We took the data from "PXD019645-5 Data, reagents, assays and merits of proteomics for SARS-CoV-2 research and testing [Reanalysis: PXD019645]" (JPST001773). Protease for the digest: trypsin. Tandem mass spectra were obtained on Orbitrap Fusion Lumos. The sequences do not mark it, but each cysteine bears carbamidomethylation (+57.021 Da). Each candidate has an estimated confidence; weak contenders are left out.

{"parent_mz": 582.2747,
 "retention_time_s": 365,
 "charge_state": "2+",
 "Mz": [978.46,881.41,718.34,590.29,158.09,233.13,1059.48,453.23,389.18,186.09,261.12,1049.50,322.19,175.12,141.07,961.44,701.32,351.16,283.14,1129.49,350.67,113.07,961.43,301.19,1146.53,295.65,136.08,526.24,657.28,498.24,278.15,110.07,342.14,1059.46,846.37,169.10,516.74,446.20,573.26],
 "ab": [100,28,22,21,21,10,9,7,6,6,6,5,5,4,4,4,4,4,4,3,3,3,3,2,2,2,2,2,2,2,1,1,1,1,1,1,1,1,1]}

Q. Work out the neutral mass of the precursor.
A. The expression (m/z − 1.00728) × 2 evaluates to 1162.535 Da.

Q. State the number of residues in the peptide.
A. A total of 9 residues.

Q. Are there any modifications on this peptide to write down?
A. No, none to report.

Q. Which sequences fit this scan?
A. {"NAPYQHMFR": "99%"}

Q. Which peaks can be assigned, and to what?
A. 110.07 -> imm. H, 136.08 -> imm. Y, 158.09 -> a2, 169.10 -> int. AP, 175.12 -> y1, 186.09 -> b2, 233.13 -> int. PY-28, 261.12 -> int. PY, 283.14 -> b3, 295.65 -> y4^2, 322.19 -> y2, 351.16 -> y5-17^2, 389.18 -> int. PYQ, 446.20 -> b4, 453.23 -> y3, 516.74 -> y8-17^2, 526.24 -> int. PYQH, 590.29 -> y4, 657.28 -> int. PYQHM, 701.32 -> y5-17, 718.34 -> y5, 881.41 -> y6, 961.44 -> y7-17, 978.46 -> y7, 1049.50 -> y8

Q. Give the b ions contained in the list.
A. b2, b3 and b4.

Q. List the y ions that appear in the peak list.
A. y1, y2, y3, y4, y5, y6, y7 and y8.